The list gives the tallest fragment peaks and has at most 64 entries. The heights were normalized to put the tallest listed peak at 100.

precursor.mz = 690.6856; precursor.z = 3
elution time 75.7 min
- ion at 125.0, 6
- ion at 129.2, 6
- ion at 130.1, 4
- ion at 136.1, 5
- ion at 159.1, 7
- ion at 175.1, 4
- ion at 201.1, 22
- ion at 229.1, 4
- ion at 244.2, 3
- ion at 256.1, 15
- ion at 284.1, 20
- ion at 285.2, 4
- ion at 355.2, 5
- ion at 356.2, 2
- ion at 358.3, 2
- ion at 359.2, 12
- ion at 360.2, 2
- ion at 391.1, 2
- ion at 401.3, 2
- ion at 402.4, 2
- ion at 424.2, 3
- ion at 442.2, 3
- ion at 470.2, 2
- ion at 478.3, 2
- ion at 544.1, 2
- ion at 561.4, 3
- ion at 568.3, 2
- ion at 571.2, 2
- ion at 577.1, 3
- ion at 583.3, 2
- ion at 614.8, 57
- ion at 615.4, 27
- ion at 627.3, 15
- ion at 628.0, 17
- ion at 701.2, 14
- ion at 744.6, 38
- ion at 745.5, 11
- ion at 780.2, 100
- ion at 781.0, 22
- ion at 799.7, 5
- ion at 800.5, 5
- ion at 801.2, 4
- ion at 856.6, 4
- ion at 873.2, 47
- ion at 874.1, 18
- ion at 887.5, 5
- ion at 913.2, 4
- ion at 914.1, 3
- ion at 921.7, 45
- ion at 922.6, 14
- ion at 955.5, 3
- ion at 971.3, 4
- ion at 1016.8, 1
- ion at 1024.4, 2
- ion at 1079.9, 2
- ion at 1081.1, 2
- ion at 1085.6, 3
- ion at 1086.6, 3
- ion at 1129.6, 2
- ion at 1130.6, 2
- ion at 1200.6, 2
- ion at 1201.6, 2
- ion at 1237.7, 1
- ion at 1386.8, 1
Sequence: DIPWASFPLRPTQSDSPR [confident]
Elemental formula: C93H140N26O28 | Precursor mass error: +0.9 ppm | Backbone bonds with an ion: 10 of 17 | Organism: Mus musculus
Ion assignments: 159.1 is imm(W), 175.1 is y1, 201.1 is a2, 229.1 is b2, 359.2 is y3, 360.2 is y3 isotope, 561.4 is y5, 583.3 is b5, 614.8 is y16 3+, 627.3 is y11 2+, 701.2 is y12 2+, 744.6 is y13 2+, 780.2 is y14 2+, 856.6 is b15 2+, 873.2 is y15 2+, 887.5 is y8, 921.7 is y16 2+

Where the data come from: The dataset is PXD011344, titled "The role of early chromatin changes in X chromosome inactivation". Organism(s): Mus musculus. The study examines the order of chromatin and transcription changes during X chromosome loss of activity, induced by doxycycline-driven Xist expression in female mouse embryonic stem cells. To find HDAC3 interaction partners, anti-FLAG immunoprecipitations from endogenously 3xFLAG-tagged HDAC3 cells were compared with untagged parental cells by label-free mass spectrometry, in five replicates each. Conditions of this sample: strain: TX1072 female embryonic stem cell line or derived clone; material: embryonic stem cell nuclear extract; extract: anti-FLAG immunoprecipitation, on-bead digest. The peptides come from proteins digested with trypsin. Setup: Orbitrap Fusion, HCD. MS2 resolution: low (0.5 m/z tolerance).